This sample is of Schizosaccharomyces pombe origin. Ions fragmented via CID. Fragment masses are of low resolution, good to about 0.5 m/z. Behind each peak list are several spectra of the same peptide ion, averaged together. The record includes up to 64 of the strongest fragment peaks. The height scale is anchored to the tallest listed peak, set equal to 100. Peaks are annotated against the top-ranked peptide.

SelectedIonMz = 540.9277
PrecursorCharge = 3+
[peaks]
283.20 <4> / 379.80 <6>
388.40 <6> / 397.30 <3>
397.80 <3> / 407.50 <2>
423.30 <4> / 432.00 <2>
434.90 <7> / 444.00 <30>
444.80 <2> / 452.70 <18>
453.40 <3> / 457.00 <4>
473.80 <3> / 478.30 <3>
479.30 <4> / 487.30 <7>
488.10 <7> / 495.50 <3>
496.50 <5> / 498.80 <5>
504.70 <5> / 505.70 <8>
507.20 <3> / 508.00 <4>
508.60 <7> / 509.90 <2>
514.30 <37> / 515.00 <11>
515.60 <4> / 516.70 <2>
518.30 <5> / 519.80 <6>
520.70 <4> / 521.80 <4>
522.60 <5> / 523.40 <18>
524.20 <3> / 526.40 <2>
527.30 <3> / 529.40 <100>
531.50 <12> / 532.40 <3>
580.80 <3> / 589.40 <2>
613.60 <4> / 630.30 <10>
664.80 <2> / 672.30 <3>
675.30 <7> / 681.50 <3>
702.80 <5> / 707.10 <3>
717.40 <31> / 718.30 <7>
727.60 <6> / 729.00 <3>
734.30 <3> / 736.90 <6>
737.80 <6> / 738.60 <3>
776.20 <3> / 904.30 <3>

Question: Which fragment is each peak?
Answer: 444.00 [y4], 515.00 [y5], 630.30 [y6], 717.40 [y7], 675.30 [b5], 776.20 [b6], 904.30 [b7], 452.70 [b7 2+], 718.30 [y7 M+1]

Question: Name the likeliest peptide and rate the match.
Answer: M[Oxidation]FHENTQSDAALIK (confidence 99%)

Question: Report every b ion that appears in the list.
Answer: b5, b6 and b7.